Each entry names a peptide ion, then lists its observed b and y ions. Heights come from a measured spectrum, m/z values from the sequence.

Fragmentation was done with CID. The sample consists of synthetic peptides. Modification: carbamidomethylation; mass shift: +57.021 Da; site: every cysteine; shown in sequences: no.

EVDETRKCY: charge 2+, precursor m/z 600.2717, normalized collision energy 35
<pre>
(509.735 100) <b8++>
(486.216 94) <y7++>
(428.703 53) <y6++>
(535.750 50) <y8++>
(971.425 48) <y7+>
(342.112 42) <y2+>
(858.432 40) <b7+>
(727.356 34) <y5+>
(856.398 27) <y6+>
(730.337 15) <b6+>
(470.207 11) <y3+>
(364.181 10) <y5++>
(626.308 8) <y4+>
(229.118 4) <b2+>
(473.188 4) <b4+>
(344.145 3) <b3+>
(182.081 2) <y1+>
(429.719 2) <b7++>
(574.235 2) <b5+>
(1070.494 1) <y8+>
</pre>

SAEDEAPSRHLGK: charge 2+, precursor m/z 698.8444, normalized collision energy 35
<pre>
(794.463 100) <y7+>
(865.500 36) <y8+>
(597.281 32) <b11++>
(1193.555 22) <b11+>
(540.739 19) <b10++>
(555.289 18) <y10++>
(1080.470 17) <b10+>
(603.226 16) <b6+>
(497.775 15) <y9++>
(943.412 15) <b9+>
(619.810 14) <y11++>
(317.218 12) <y3+>
(994.543 12) <y9+>
(625.792 11) <b12++>
(397.735 8) <y7++>
(532.189 7) <b5+>
(655.328 7) <y12++>
(403.146 6) <b4+>
(454.277 6) <y4+>
(1109.570 6) <y10+>
(472.209 5) <b9++>
(610.378 5) <y5+>
(288.119 3) <b3+>
(204.134 2) <y2+>
(1250.576 1) <b12+>
</pre>

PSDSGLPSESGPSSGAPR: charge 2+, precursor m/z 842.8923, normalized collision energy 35
<pre>
(1128.528 100) <y12+>
(557.257 14) <b6+>
(815.401 10) <y9+>
(300.119 6) <b3+>
(728.369 6) <y8+>
(671.347 4) <y7+>
(1298.634 4) <y14+>
(944.443 3) <y10+>
(1031.475 3) <y11+>
(1241.612 3) <y13+>
(1385.666 3) <y15+>
(387.151 2) <b4+>
(444.173 2) <b5+>
(564.768 2) <y12++>
(870.384 2) <b9+>
(957.416 2) <b10+>
(1413.613 2) <b16+>
(272.172 1) <y2+>
(400.230 1) <y4+>
(487.262 1) <y5+>
</pre>

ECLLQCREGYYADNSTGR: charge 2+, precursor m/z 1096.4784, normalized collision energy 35
<pre>
(534.263 100) <y5+>
(1658.694 68) <b13+>
(1031.957 47) <y17++>
(1232.518 10) <y11+>
(883.390 9) <y8+>
(1103.475 9) <y10+>
(649.290 8) <y6+>
(960.439 8) <b7+>
(1543.667 8) <b12+>
(720.327 7) <y7+>
(1309.566 7) <b10+>
(951.942 6) <y16++>
(1089.482 6) <b8+>
(516.249 5) <b4+>
(895.400 5) <y15++>
(1046.454 3) <y9+>
(1472.630 3) <b11+>
(1772.737 3) <b14+>
(403.165 2) <b3+>
(694.813 2) <y12++>
(774.828 2) <y13++>
(1146.503 2) <b9+>
(644.307 1) <b5+>
</pre>

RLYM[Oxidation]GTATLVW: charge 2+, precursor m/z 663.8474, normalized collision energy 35
<pre>
(561.802 100) <b10++>
(1023.529 29) <b9+>
(1122.598 27) <b10+>
(512.268 25) <b9++>
(304.166 12) <y2+>
(205.097 9) <y1+>
(910.445 5) <b8+>
(809.397 4) <b7+>
(417.250 3) <y3+>
(455.726 3) <b8++>
(518.297 2) <y4+>
(589.334 2) <y5+>
(738.360 2) <b6+>
(894.439 2) <y8+>
(433.256 1) <b3+>
(580.291 1) <b4+>
(637.313 1) <b5+>
</pre>

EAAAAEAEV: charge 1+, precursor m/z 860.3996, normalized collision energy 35
<pre>
(743.321 100) <b8+>
(614.278 23) <b7+>
(543.241 19) <b6+>
(414.198 5) <b5+>
(447.209 4) <y4+>
(660.320 4) <y7+>
(343.161 3) <b4+>
(518.246 2) <y5+>
(589.283 2) <y6+>
(731.357 2) <y8+>
</pre>

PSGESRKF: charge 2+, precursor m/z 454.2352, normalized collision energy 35
<pre>
(371.156 100) <b4+>
(371.696 69) <b7++>
(166.086 34) <y1+>
(742.384 19) <b7+>
(405.709 17) <y7++>
(723.378 17) <y6+>
(362.193 13) <y6++>
(307.648 12) <b6++>
(810.410 11) <y7+>
(614.289 9) <b6+>
(537.314 7) <y4+>
(185.092 6) <b2+>
(242.114 2) <b3+>
(294.181 2) <y2+>
(666.357 2) <y5+>
</pre>

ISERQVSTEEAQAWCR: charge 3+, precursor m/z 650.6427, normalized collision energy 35
<pre>
(715.350 100) <b13++>
(521.229 78) <y3+>
(592.266 45) <y4+>
(615.802 45) <b11++>
(888.404 45) <b15++>
(720.325 39) <y5+>
(580.283 37) <b10++>
(679.831 33) <b12++>
(808.389 26) <b14++>
(791.362 22) <y6+>
(335.150 19) <y2+>
(713.394 13) <b6+>
(920.404 12) <y7+>
(619.267 10) <y10++>
(800.426 9) <b7+>
(515.762 8) <b9++>
(575.751 6) <y9++>
(1030.516 6) <b9+>
(396.185 5) <y6++>
(614.326 5) <b5+>
(901.474 5) <b8+>
(360.666 4) <y5++>
(1159.559 4) <b10+>
(1230.596 4) <b11+>
(460.706 3) <y7++>
(732.830 3) <y12++>
(875.402 3) <y14++>
(357.201 2) <b6++>
(400.717 2) <b7++>
(486.267 2) <b4+>
(525.227 2) <y8++>
(810.881 2) <y13++>
(918.918 2) <y15++>
(1049.447 2) <y8+>
(451.241 1) <b8++>
(668.801 1) <y11++>
</pre>

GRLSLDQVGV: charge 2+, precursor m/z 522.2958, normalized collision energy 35
<pre>
(869.484 100) <b8+>
(463.756 69) <b9++>
(435.246 54) <b8++>
(770.416 47) <b7+>
(175.108 25) <y2+>
(926.505 16) <b9+>
(274.176 15) <y3+>
(642.357 14) <b6+>
(527.330 12) <b5+>
(402.235 9) <y4+>
(385.711 7) <b7++>
(414.246 7) <b4+>
(493.785 5) <y9++>
(717.378 5) <y7+>
(830.462 5) <y8+>
(630.346 4) <y6+>
(214.130 3) <b2+>
(327.214 3) <b3+>
(321.682 1) <b6++>
</pre>

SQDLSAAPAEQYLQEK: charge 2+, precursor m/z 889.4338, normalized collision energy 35
<pre>
(1105.552 100) <y9+>
(1176.589 27) <y10+>
(673.315 15) <b7+>
(1334.659 12) <y12+>
(1247.627 11) <y11+>
(331.125 4) <b3+>
(602.278 4) <b6+>
(680.361 3) <y5+>
(808.420 3) <y6+>
(937.463 3) <y7+>
(404.214 2) <y3+>
(444.209 2) <b4+>
(517.298 2) <y4+>
(531.241 2) <b5+>
(781.888 2) <y14++>
(1374.654 2) <b13+>
(1502.712 2) <b14+>
(724.375 1) <y13++>
(970.448 1) <b10+>
(1008.500 1) <y8+>
(1098.506 1) <b11+>
(1261.570 1) <b12+>
(1447.743 1) <y13+>
(1562.770 1) <y14+>
</pre>